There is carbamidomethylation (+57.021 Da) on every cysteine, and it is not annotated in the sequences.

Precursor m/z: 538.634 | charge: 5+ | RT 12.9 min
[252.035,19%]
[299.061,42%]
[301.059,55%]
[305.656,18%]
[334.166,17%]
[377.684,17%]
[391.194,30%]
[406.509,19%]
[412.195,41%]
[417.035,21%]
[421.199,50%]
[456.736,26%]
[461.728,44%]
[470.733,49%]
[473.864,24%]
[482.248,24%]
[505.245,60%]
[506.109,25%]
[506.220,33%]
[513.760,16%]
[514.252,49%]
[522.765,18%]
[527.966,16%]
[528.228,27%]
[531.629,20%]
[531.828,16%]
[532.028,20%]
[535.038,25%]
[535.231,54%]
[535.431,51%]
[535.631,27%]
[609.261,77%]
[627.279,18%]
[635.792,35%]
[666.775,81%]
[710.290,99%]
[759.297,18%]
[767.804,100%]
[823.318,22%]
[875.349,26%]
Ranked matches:
#1 TSRHQGSSVSQDSDSERHSDDSER (0.99)
Modified residues: none; Calculated monoisotopic mass: 2688.1356 Da; Intensity explained: 78%; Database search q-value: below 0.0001; Protein: Filaggrin (FLG, P20930); Protein positions: 1262-1285; Protein's organism: Homo sapiens; Neutral mass: 2688.134 Da; Order not fixed by the main ion series: T1-H4, S15-D20, S22-R24
Fragment assignments:
[252.035,19%] ?
[299.061,42%] ?
[301.059,55%] ?
[305.656,18%] b_5^2+
[334.166,17%] b_6^2+
[377.684,17%] b_7^2+
[391.194,30%] y_3
[406.509,19%] y_10^3+
[412.195,41%] b_8-H2O^2+
[417.035,21%] ?
[421.199,50%] b_8^2+
[456.736,26%] ?
[461.728,44%] b_9-H2O^2+
[470.733,49%] b_9^2+
[473.864,24%] y_12^3+
[482.248,24%] b_4
[505.245,60%] b_10-H2O^2+
[506.109,25%] ?
[506.220,33%] y_4
[513.760,16%] ?
[514.252,49%] b_10^2+
[522.765,18%] ?
[527.966,16%] ?
[528.228,27%] ?
[531.629,20%] ?
[531.828,16%] ?
[532.028,20%] ?
[535.038,25%] prec-H2O^5+
[535.231,54%] prec-NH3^5+
[535.431,51%] prec-NH3^5+ M+1
[535.631,27%] prec-NH3^5+ M+2
[609.261,77%] y_10^2+
[627.279,18%] b_12-NH3^2+
[635.792,35%] b_12^2+
[666.775,81%] y_11^2+
[710.290,99%] y_12^2+
[759.297,18%] y_13-NH3^2+
[767.804,100%] y_13^2+
[823.318,22%] y_14-NH3^2+
[875.349,26%] y_15^2+

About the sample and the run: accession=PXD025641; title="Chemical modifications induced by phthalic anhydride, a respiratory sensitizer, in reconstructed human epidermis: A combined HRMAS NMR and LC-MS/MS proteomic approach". The sample analysed here came from Homo sapiens. Conditions of this sample: material: reconstructed human epidermis. For digestion, trypsin was used. The spectra were recorded on Q Exactive HF.